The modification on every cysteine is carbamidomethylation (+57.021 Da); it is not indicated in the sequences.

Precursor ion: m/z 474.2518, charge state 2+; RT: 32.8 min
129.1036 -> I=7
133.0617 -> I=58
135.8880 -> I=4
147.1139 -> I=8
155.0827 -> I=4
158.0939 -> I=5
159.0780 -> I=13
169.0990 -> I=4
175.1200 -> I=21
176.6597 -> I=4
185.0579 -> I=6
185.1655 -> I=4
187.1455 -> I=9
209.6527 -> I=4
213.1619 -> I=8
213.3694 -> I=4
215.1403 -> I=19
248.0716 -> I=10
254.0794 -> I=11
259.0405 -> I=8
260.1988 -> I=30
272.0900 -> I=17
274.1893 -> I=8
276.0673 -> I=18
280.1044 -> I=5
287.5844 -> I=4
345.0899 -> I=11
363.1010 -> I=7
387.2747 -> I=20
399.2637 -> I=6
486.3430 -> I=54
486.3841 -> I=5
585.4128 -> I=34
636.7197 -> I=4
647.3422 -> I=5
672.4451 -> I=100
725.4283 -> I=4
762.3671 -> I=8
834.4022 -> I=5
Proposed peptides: {"DCSVVLVR": "99%"}
Modified residues: only the fixed ones | Molecular formula: C39H70N12O13S | Backbone bonds with an ion: 6 of 7 | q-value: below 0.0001 | Source protein: Uncharacterized protein LOC113498449 (LOC113498449, A0A7E5W0W7) | Residues: 1143-1150 | Order not fixed by the main ion series: D1-C2
Peak assignments: 175.12 -> y_1, 274.19 -> y_2, 387.27 -> y_3, 486.34 -> y_4, 585.41 -> y_5, 672.45 -> y_6, 276.07 -> b_2, 363.10 -> b_3, 158.09 -> y_1-NH3, 345.09 -> b_3-H2O, 248.07 -> a_2, 185.17 -> internal VL-CO, 213.16 -> internal VL, 399.26 -> internal SVVL

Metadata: Taxonomy: Trichoplusia ni. Sample conditions: strain: High Five cells; material: purified recombinant human UBR4/KCMF1/CALM1 complex with copurified insect proteins; extract: HisTrap affinity and size-exclusion purification. Digest: trypsin. Fragmentation was carried out by HCD, with Orbitrap Exploris 480 as the instrument.